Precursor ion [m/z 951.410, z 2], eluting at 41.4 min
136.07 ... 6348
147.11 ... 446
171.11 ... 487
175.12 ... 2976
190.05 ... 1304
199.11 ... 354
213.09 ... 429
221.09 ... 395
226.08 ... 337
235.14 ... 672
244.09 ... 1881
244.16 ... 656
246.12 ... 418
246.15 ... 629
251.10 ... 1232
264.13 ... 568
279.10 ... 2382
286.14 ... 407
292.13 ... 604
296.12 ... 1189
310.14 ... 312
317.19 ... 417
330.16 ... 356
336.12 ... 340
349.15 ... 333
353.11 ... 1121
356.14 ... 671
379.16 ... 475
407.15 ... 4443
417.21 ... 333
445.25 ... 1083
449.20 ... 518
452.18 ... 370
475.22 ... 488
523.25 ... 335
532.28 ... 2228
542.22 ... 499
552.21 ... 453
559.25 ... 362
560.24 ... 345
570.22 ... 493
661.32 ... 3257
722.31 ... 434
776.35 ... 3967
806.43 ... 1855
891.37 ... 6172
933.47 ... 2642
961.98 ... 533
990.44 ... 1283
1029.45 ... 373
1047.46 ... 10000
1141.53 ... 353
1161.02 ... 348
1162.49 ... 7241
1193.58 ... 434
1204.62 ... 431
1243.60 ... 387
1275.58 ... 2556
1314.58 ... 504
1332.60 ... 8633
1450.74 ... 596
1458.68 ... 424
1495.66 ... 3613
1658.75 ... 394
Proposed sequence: YDQYGLDGVDDESGAAAR
Estimated confidence: 99%
Calculated monoisotopic mass: 1900.8075 Da | Matched intensity: 80% | Bond coverage: 15 of 17 | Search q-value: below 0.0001 | Protein match: J domain-containing protein (PHATRDRAFT_38015, B7G4P7) | Protein positions: 72-89 | Protein's organism: Phaeodactylum tricornutum | Neutral mass: 1900.805 Da
Fragment ions:
136.07 ... 6348 Y immonium
147.11 ... 446 ?
171.11 ... 487 internal GL
175.12 ... 2976 y1
190.05 ... 1304 ?
199.11 ... 354 ?
213.09 ... 429 ?
221.09 ... 395 internal YG
226.08 ... 337 ?
235.14 ... 672 ?
244.09 ... 1881 internal DQ
244.16 ... 656 ?
246.12 ... 418 ?
246.15 ... 629 y2
251.10 ... 1232 a2
264.13 ... 568 internal QY-28
279.10 ... 2382 b2
286.14 ... 407 internal GLD
292.13 ... 604 internal QY
296.12 ... 1189 ?
310.14 ... 312 ?
317.19 ... 417 y3
330.16 ... 356 ?
336.12 ... 340 ?
349.15 ... 333 internal QYG
353.11 ... 1121 ?
356.14 ... 671 ?
379.16 ... 475 a3
407.15 ... 4443 b3
417.21 ... 333 ?
445.25 ... 1083 y5
449.20 ... 518 internal YGLD
452.18 ... 370 ?
475.22 ... 488 ?
523.25 ... 335 ?
532.28 ... 2228 y6
542.22 ... 499 a4
552.21 ... 453 b4-18
559.25 ... 362 ?
560.24 ... 345 ?
570.22 ... 493 b4
661.32 ... 3257 y7
722.31 ... 434 b6-18
776.35 ... 3967 y8
806.43 ... 1855 ?
891.37 ... 6172 y9
933.47 ... 2642 ?
961.98 ... 533 ?
990.44 ... 1283 y10
1029.45 ... 373 y11-18
1047.46 ... 10000 y11
1141.53 ... 353 ?
1161.02 ... 348 ?
1162.49 ... 7241 y12
1193.58 ... 434 ?
1204.62 ... 431 ?
1243.60 ... 387 ?
1275.58 ... 2556 y13
1314.58 ... 504 y14-18
1332.60 ... 8633 y14
1450.74 ... 596 ?
1458.68 ... 424 ?
1495.66 ... 3613 y15
1658.75 ... 394 ?

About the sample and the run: Species sampled: Phaeodactylum tricornutum. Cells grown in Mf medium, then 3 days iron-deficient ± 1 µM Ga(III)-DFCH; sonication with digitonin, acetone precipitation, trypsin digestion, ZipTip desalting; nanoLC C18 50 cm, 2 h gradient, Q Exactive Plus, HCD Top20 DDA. Sample details: material: cells. Digestion: trypsin. Acquired on Q Exactive Plus.